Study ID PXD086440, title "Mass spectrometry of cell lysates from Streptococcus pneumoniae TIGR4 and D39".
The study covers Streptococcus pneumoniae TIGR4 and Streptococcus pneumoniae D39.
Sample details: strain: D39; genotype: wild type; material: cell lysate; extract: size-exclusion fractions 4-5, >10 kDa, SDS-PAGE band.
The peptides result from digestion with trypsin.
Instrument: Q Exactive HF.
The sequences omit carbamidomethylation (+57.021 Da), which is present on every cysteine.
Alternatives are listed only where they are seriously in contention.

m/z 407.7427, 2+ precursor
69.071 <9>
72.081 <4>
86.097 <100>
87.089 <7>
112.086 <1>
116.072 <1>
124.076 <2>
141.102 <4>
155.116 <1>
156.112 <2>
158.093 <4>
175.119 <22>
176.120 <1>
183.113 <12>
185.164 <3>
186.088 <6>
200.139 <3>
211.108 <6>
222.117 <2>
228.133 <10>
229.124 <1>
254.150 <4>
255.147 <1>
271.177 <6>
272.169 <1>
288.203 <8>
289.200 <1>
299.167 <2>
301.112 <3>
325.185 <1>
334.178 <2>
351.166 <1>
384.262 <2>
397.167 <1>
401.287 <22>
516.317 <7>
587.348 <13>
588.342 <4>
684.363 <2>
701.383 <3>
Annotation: y1 +R = 175.12, y2 +L = 288.20, y3 +I = 401.29, y4 +D = 516.32, y5 +A = 587.35, y6 +N = 701.38, b2 +IN = 228.13, b3 +A = 299.17, y1-NH3 = 158.09, y3-NH3 = 384.26, y6-NH3 = 684.36, b2-NH3 = 211.11, b4-NH3 = 397.17, a2 = 200.14, a3 = 271.18, internal NA = 186.09, internal NAD = 301.11, imm. L/I = 86.10, imm. R-NH3 = 112.09, y1 M+1 = 176.12
Peptide call: INADILR
Confidence: 0.99
Other possibilities: nothing close
Mods: none
Monoisotopic mass: 813.4709 Da
Precursor error: -0.0 ppm
Share of listed intensity explained: 78%
Cleavages seen: 6 of 6
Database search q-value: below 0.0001
Source protein: Small ribosomal subunit protein bS6 (rpsF, Q04JK8)
Residues: 82-88
Protein's organism: Streptococcus pneumoniae
Precursor neutral mass: 813.471 Da